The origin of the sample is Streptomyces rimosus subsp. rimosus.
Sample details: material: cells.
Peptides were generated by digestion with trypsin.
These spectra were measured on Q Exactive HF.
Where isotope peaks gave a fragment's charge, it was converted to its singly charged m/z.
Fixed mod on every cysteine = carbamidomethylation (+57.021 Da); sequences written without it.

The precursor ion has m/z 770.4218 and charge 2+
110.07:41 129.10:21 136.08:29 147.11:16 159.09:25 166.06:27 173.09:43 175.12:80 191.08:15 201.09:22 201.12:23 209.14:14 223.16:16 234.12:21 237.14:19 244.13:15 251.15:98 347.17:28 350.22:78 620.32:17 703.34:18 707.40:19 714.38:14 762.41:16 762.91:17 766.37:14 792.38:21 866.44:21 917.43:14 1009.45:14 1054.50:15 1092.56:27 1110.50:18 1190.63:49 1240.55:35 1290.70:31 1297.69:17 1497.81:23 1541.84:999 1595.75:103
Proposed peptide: IHVVSGVVEGEVSTK (prob. 0.90)
Modifications: none | Monoisotopic mass: 1538.8304 Da | Precursor mass error: -0.9 ppm | Intensity explained: 15% | Backbone bonds with an ion: 3 of 14 | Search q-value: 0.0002 | Protein's organism: Streptomyces rimosus
Explained peaks:
mz,ion
251.15,b2
350.22,b3
1190.63,y12
110.07,H immonium
129.10,y1-H2O
147.11,y1
223.16,a2